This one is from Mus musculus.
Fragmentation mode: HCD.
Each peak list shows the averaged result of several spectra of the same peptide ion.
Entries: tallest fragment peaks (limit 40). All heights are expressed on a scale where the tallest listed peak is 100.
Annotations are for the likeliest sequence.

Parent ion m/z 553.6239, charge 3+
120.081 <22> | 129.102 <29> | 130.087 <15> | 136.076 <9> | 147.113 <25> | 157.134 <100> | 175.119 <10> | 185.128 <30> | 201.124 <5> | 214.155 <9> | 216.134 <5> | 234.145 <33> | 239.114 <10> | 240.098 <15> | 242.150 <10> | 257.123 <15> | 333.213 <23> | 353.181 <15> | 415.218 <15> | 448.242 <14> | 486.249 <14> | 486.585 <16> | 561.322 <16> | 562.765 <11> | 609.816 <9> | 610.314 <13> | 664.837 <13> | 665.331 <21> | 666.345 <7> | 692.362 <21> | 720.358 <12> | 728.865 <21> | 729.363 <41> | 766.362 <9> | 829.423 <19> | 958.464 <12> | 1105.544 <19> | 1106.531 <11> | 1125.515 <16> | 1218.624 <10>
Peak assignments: 157.134 [a2] | 729.363 [y12-NH3++] | 234.145 [y2] | 185.128 [b2] | 129.102 [y1-H2O] | 147.113 [y1] | 333.213 [y3] | 120.081 [immonium F] | 728.865 [y12-H2O++] | 692.362 [y6] | 665.331 [y11-NH3++] | 1105.544 [y9] | 829.423 [y7] | 561.322 [y5] | 415.218 [y7++] | 257.123 [int(QQ)] | 130.087 [y1-NH3] | 448.242 [y4] | 664.837 [y11-H2O++] | 958.464 [y8] | 1106.531 [y9 isotope] | 1218.624 [y10] | 242.150 [int(LQ)] | 214.155 [int(LQ-CO)] | 609.816 [y10++] | 216.134 [y2-H2O]
Best candidate: ALQQIFEHMLDVSK
Assignment confidence: near certain
Modifications: none
Monoisotopic mass: 1657.8498 Da
Protein: Complement C2 (C2, P21180)
Location: 451-464
Order taken from the database: A1-L2